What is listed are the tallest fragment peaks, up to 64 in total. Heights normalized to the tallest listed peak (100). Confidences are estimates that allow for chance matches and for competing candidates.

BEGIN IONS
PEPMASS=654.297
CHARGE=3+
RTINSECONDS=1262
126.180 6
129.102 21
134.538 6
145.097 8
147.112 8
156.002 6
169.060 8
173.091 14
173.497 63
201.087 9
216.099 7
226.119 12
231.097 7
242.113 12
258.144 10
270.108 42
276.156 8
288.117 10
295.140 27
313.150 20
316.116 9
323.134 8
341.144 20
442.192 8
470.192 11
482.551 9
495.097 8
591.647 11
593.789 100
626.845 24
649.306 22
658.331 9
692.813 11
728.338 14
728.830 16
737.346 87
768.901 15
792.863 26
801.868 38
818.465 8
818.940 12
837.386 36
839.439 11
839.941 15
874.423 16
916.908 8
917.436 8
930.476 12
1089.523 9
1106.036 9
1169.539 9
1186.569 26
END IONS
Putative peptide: EGTAEGTEPSQSERPEEK, 0.90
Mods: none; Formula: C78H125N23O36; Bond coverage: 8 of 17; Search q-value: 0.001; Protein match: Lymphocyte-specific protein 1 (Lsp1, P19973); Precursor neutral mass: 1959.869 Da; Residues the ladder does not order: E1-T3, G6-E8, S10-Q11, S12-E16
Fragment assignments:
* 129.102 = y1-H2O
* 145.097 = internal TA-CO
* 147.112 = y1
* 169.060 = b2-H2O
* 173.091 = internal TA
* 201.087 = internal AE
* 216.099 = internal SQ
* 231.097 = internal TE
* 258.144 = y2-H2O
* 270.108 = b3-H2O
* 276.156 = y2
* 288.117 = b3
* 295.140 = internal PSQ-H2O
* 313.150 = internal PSQ
* 341.144 = b4-H2O
* 442.192 = internal EPSQ
* 470.192 = b5-H2O
* 593.789 = y10++
* 649.306 = y11-H2O++
* 728.338 = y13-H2O++
* 728.830 = y13-NH3++
* 737.346 = y13++
* 792.863 = y14-H2O++
* 801.868 = y14++
* 837.386 = y15++
* 874.423 = y7
* 1089.523 = y9
* 1169.539 = y10-NH3
* 1186.569 = y10

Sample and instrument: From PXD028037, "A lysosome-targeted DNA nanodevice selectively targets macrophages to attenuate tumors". Taxonomy: Mus musculus. The digesting enzyme was trypsin. The fragmentation method was HCD, and the measurements were made on Orbitrap Fusion Lumos.